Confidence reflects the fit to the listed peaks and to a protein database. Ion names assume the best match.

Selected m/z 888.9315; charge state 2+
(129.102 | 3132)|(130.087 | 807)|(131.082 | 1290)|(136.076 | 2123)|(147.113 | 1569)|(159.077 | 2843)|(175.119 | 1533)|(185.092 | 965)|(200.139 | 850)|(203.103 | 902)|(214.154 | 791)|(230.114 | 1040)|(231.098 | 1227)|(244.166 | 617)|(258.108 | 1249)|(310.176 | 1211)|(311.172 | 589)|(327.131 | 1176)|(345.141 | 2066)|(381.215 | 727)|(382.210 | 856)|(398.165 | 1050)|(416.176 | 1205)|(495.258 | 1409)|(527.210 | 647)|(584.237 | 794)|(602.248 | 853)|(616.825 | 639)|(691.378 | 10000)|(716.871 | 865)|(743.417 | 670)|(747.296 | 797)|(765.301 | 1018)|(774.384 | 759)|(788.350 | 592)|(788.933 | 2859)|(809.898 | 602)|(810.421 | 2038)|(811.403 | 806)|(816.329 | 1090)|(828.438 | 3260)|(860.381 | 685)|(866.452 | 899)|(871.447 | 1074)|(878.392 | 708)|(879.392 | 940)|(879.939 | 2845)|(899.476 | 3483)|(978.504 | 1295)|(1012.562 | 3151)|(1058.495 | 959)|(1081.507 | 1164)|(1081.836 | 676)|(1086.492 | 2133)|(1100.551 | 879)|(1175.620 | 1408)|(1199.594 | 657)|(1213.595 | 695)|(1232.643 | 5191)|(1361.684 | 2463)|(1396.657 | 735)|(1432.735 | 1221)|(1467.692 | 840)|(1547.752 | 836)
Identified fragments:
- 129.102: y1-H2O
- 130.087: y1-NH3
- 131.082: a2
- 136.076: Imm-Y
- 147.113: y1
- 159.077: b2
- 230.114: b3
- 258.108: internal AAD
- 310.176: y2
- 311.172: internal PVN
- 327.131: b4-H2O
- 345.141: b4
- 381.215: y3
- 382.210: internal PVNA
- 398.165: b5-H2O
- 416.176: b5
- 495.258: y4
- 527.210: b6-H2O
- 584.237: b7-H2O
- 602.248: b7
- 616.825: y11 2+
- 691.378: y6
- 716.871: y13 2+
- 747.296: b8-H2O
- 765.301: b8
- 774.384: y14 2+
- 809.898: y15 2+
- 811.403: y7-NH3
- 828.438: y7
- 860.381: b9-H2O
- 878.392: b9
- 879.939: p-H2O 2+
- 899.476: y8
- 1012.562: y9
- 1058.495: a11
- 1086.492: b11
- 1175.620: y10
- 1232.643: y11
- 1361.684: y12
- 1396.657: b14
- 1432.735: y13
- 1467.692: b15
- 1547.752: y14
Proposed peptide: SAADAEGYLAHPVNAYK - 99%
Monoisotopic mass: 1775.8479 Da | Mass error: +0.3 ppm | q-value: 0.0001 | Protein: Prolyl 4-hydroxylase subunit alpha-2 (P4HA2, O15460) | Residues: 72-88 | Protein's organism: Homo sapiens | Observed mass: 1775.848 Da

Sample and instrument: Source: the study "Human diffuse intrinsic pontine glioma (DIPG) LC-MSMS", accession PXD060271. The material is from Homo sapiens. Recorded for this sample: material: cells; extract: anti-Flag immunoprecipitation. Proteins were proteolysed with trypsin. Data were collected with HCD fragmentation on Q Exactive HF.